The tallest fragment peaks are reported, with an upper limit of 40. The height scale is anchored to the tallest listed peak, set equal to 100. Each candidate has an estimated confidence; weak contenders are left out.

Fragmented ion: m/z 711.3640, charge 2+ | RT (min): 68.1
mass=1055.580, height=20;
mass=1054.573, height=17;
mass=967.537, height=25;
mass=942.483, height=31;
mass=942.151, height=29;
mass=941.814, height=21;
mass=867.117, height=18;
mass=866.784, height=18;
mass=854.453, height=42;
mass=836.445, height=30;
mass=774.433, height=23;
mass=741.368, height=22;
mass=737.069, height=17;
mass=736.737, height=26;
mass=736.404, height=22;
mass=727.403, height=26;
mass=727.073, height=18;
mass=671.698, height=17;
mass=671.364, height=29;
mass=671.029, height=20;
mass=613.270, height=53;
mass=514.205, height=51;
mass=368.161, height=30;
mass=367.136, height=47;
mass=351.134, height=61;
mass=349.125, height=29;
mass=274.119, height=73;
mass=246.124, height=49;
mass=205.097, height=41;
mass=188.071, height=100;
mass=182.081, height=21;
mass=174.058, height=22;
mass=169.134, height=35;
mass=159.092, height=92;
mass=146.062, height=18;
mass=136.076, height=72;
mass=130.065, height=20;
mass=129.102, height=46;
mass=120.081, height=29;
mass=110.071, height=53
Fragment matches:
110.071	imm(H)
120.081	imm(F)
136.076	imm(Y)
159.092	imm(W)
182.081	y1
246.124	internal-SW-CO
274.119	internal-SW
349.125	b3-H2O
367.136	b3
368.161	y2
514.205	b4
613.270	b5
741.368	b6
836.445	b7-H2O
854.453	b7
967.537	b8
1054.573	b9
1055.580	b9 isotope
Peptide: NDHFVKLISWY
Est. probability: 99%
Lower-ranked matches: none found
Error: -0.3 ppm
Cleavages seen: 8 of 10
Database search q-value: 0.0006
Source protein: Glyceraldehyde-3-phosphate dehydrogenase (GAPDH, P04406)

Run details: The study covers Escherichia coli and Homo sapiens. The sample: strain: A549; material: cells. The spectra come from peptides that were not subjected to protease digestion. The measurements used Orbitrap Exploris 480 as the mass spectrometer and HCD for fragmentation.